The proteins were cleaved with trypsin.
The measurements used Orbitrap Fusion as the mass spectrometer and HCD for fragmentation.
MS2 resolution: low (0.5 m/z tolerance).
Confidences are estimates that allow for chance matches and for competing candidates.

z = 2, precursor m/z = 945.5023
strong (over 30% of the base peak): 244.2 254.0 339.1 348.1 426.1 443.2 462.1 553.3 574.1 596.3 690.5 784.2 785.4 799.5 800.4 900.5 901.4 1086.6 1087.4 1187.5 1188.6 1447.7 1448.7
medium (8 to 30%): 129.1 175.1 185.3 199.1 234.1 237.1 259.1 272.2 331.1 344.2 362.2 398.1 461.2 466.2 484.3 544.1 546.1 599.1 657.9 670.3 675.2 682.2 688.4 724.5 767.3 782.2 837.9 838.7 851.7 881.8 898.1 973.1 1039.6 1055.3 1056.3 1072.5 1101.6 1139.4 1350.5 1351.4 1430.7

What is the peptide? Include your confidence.
LASGNPYTSVTPQIINSK, 99%

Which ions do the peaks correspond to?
[(129.1, "y1-18"), (234.1, "y2"), (244.2, "a3"), (254.0, "b3-18"), (272.2, "b3"), (331.1, "y3-17"), (348.1, "y3"), (426.1, "b5-17"), (443.2, "b5"), (461.2, "y4"), (675.2, "a7"), (724.5, "y13^2+"), (799.5, "y7"), (800.4, "y7 M+1"), (900.5, "y8"), (901.4, "y8 M+1"), (1086.6, "y10"), (1087.4, "y10 M+1"), (1187.5, "y11"), (1350.5, "y12"), (1351.4, "y12 M+1"), (1430.7, "y13-17"), (1447.7, "y13"), (1448.7, "y13 M+1")]

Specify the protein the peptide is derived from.
Uncharacterized protein LOC734930 isoform X1 (actn4.L, A0A8J1LGD2), residues 593 to 610 (other genes whose proteins hold it: 1).

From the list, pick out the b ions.
b3 and b5.

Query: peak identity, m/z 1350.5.
m/z 1350.5: y12, the last 12 residues (YTSVTPQIINSK), charge 1+.